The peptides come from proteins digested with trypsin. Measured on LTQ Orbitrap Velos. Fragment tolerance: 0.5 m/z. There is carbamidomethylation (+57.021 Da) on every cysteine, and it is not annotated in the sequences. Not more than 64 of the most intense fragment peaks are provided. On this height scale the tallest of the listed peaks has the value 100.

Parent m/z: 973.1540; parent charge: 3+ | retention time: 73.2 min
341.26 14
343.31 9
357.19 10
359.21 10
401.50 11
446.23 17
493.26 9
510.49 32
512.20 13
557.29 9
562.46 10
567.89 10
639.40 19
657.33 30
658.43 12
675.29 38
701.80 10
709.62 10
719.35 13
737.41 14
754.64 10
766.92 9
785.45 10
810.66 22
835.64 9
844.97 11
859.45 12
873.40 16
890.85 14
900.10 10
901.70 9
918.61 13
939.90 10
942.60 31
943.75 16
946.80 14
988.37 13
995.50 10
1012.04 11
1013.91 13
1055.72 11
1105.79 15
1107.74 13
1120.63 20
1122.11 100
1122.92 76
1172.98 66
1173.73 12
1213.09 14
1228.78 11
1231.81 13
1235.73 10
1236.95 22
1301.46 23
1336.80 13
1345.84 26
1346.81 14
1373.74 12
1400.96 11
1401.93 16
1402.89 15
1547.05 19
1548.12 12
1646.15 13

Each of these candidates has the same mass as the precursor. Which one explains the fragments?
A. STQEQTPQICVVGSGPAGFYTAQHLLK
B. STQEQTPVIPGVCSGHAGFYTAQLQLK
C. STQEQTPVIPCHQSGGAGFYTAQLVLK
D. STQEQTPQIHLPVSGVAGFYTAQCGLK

A; STQEQTPQICVVGSGPAGFYTAQHLLK. The counts of b and y ions that match are 19 for A, 9 for B, 8 for C and 9 for D.

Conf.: confident
Ions assigned:
| m/z | ion |
|---|---|
| 446.23 | b4 |
| 510.49 | y4 |
| 557.29 | b5-NH3 |
| 657.33 | b6-H2O |
| 675.29 | b6 |
| 709.62 | y6 |
| 810.66 | y7 |
| 835.64 | b16 2+ |
| 873.40 | y17 2+ |
| 995.50 | b9-H2O |
| 1120.63 | y9 |
| 1122.11 | y21 2+ |
| 1172.98 | y22 2+ |
| 1231.81 | y11-NH3 |
| 1236.95 | y23 2+ |
| 1301.46 | y24 2+ |
| 1345.84 | y12 |
| 1346.81 | y12 iso1 |
| 1547.05 | y15 |
| 1548.12 | y15 iso1 |
| 1646.15 | y16 |